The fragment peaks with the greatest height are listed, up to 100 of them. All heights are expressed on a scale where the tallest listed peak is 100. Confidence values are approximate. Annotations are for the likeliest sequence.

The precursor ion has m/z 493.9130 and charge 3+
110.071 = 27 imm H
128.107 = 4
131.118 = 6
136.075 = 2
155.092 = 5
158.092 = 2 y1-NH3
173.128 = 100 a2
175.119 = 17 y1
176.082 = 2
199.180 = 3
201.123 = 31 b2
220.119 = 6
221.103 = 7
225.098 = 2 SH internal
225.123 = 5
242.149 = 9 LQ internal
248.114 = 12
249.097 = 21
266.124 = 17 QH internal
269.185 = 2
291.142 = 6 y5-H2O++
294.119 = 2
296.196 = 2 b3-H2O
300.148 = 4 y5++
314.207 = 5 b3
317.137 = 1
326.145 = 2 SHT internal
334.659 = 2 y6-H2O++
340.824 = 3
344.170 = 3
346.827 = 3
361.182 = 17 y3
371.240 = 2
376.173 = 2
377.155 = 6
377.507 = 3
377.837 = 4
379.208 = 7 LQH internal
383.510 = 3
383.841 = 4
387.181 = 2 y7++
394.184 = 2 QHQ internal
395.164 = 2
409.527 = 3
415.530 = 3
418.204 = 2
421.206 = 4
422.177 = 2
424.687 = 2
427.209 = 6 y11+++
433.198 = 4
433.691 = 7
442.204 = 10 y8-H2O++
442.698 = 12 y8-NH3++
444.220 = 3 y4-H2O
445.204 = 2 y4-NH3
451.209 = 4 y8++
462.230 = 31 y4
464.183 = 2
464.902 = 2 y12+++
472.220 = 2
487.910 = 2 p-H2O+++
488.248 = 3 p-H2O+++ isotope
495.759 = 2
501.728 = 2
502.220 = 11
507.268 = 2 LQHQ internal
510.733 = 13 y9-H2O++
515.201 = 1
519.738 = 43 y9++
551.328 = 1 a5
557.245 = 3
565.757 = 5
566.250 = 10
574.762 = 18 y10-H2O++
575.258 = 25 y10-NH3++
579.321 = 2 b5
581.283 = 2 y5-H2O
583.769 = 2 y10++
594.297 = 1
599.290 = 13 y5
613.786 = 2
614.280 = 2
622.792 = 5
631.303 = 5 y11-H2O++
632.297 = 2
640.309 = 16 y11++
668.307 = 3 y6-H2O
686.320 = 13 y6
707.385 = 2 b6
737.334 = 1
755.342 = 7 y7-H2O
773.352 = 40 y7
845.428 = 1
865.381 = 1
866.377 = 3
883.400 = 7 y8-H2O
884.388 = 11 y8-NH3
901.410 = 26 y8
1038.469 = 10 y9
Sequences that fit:
1. SLLQHQSSHTGER (99%)
PTMs: none
Elemental formula: C60H98N22O22
Monoisotopic mass: 1478.7226 Da
Mass error: -3.7 ppm
Intensity explained: 75%
Source protein: Zinc finger protein 169 (ZNF169, Q14929)

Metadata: The origin of the sample is Homo sapiens. MS2 fragmentation method: HCD.